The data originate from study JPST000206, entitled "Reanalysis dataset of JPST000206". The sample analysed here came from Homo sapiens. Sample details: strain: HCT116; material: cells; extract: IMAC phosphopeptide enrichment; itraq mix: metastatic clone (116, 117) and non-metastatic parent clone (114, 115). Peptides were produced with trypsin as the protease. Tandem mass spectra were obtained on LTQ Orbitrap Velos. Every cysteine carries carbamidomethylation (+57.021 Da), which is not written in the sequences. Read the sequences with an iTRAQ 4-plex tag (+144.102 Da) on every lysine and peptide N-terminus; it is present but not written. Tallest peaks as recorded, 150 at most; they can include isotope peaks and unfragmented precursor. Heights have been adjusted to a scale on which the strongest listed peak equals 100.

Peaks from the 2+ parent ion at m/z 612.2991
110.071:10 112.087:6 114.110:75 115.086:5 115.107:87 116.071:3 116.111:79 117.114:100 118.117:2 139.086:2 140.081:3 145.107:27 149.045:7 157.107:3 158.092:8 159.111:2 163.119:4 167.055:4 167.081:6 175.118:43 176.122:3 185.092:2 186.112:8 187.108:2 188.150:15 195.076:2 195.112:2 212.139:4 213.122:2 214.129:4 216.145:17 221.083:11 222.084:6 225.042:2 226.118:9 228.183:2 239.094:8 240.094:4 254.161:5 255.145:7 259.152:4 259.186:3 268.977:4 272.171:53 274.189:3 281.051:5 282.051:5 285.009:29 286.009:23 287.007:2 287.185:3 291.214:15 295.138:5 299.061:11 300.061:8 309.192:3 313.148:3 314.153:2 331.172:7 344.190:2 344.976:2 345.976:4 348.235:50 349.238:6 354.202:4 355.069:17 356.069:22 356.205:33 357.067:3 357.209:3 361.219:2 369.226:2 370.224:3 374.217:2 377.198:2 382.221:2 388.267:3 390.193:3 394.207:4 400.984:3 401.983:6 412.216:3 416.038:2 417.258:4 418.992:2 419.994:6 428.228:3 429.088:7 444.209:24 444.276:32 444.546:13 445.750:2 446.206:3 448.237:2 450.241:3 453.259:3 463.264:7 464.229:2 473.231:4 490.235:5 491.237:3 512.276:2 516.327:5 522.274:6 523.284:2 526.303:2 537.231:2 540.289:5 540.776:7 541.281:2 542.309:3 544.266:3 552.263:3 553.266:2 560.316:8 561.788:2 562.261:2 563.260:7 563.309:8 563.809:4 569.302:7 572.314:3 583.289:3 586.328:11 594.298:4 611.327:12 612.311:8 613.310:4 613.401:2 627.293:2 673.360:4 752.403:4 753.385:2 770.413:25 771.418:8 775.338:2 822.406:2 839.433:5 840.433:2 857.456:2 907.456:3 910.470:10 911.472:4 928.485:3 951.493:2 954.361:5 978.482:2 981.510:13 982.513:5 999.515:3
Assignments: 175.118 y1 +R | 274.189 y2 +V | 361.219 y3 +S | 586.328 y5 +PQ | 673.360 y6 +S | 770.413 y7 +P | 216.145 b1 +A | 287.185 b2 +A | 157.107 y1-H2O | 158.092 y1-NH3 | 344.190 y3-NH3 | 569.302 y5-NH3 | 752.403 y7-H2O | 753.385 y7-NH3 | 377.198 y7-NH3^2 | 839.433 y8-H3PO4 | 910.470 y9-H3PO4 | 356.205 b3-H3PO4 | 453.259 b4-H3PO4 | 540.289 b5-H3PO4 | 951.493 b9-H3PO4 | 188.150 a1 | 259.186 a2 | 563.309 precursor-H3PO4^2 | 295.138 int SPQ-H2O | 313.148 int SPQ | 412.216 int PQSV | 112.087 imm R-NH3 | 145.107 intact tag | 114.110 tag reporter | 115.107 tag reporter | 116.111 tag reporter | 117.114 tag reporter | 118.117 tag reporter+i | 176.122 y1+i | 357.209 b3-H3PO4+i | 563.809 precursor-H3PO4^2+i | 771.418 y7+i | 840.433 y8-H3PO4+i | 911.472 y9-H3PO4+i
Assignment: AAS[+79.9663]PSPQSVR
Estimated probability: 99%
Error: +0.6 ppm
Share of listed intensity explained: 48%
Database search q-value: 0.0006
From protein: Serine/arginine repetitive matrix protein 1 (SRRM1, Q8IYB3)
Protein's organism: Homo sapiens
Residues whose order the peaks leave open: P6-Q7